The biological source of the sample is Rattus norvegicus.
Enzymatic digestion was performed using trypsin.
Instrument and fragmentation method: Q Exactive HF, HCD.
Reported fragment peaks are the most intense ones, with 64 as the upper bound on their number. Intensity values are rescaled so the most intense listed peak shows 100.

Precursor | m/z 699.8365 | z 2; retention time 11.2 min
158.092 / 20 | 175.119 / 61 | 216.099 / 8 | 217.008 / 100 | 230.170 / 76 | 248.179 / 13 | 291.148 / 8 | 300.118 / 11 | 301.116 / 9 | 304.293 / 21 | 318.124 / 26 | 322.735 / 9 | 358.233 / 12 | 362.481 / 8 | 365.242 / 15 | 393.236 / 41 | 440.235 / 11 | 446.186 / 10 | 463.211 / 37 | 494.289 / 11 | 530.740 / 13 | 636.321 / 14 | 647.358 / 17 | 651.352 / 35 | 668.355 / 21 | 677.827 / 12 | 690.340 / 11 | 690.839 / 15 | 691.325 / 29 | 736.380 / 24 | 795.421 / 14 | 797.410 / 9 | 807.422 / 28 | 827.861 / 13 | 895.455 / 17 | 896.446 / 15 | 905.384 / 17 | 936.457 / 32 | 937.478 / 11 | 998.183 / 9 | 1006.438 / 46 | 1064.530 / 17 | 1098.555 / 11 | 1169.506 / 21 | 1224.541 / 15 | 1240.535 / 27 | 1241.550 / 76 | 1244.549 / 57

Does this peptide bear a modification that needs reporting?
Yes: a TMT 6/10/11-plex tag on the N-terminus and carbamidomethylation on C8.

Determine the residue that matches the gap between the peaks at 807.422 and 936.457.
Difference 129.035, in line with glutamate (E) (residue mass 129.043).

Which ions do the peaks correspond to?
175.119 is y1, 463.211 is y3, 905.384 is y7, 1006.438 is y8, 393.236 is b1, 494.289 is b2, 736.380 is b4, 807.422 is b5, 936.457 is b6, 1064.530 is b7, 1224.541 is b8, 158.092 is y1-NH3, 318.124 is y2-NH3, 446.186 is y3-NH3, 365.242 is a1, 690.839 is precursor-H2O 2+, 691.325 is precursor-NH3 2+, 230.170 is tag ion

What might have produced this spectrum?
1) (+229.16)-YTNQAEQC(+57.02)R [99%]

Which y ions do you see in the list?
y1, y3, y7 and y8.